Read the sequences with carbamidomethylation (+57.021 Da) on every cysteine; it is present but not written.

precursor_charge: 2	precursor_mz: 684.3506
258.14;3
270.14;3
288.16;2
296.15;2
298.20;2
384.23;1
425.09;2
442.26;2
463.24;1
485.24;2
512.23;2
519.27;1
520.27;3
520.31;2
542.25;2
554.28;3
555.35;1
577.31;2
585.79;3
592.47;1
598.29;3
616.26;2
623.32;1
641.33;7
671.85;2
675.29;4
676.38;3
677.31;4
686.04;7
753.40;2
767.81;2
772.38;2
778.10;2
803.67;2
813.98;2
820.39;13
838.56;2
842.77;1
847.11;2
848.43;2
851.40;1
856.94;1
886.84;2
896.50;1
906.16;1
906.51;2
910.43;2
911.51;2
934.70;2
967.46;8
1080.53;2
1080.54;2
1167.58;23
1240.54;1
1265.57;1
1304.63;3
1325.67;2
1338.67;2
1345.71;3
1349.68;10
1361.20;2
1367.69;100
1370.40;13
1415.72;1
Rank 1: SISIFHYGTSQK, almost certain, 99%
Modifications: none | Molecular formula: C62H94N16O19 | Calculated monoisotopic mass: 1366.6881 Da | Precursor mass error: -1.1 ppm | Protein's organism: Mus musculus | Precursor neutral mass: 1366.687 Da
Annotation: y2-17 at 258.14; b3-18 at 270.14; b3 at 288.16; y5 at 520.27; y7 at 820.39; b7 at 848.43; y8 at 967.46; y9 at 1080.54; y10 at 1167.58; precursor at 1367.69

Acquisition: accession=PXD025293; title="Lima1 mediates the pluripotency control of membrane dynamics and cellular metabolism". Organism: Mus musculus. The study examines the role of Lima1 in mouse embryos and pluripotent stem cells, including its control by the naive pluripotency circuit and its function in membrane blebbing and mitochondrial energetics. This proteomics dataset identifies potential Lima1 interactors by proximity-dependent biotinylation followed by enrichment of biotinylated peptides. Sample conditions: treatment: proximity-dependent biotinylation of Lima1 interactors; extract: anti-biotin antibody enrichment of biotinylated peptides. Protein digestion was performed with trypsin. Spectrometer: timsTOF Pro. Processing: isotope clusters collapsed and converted to charge 1; other peaks left as measured.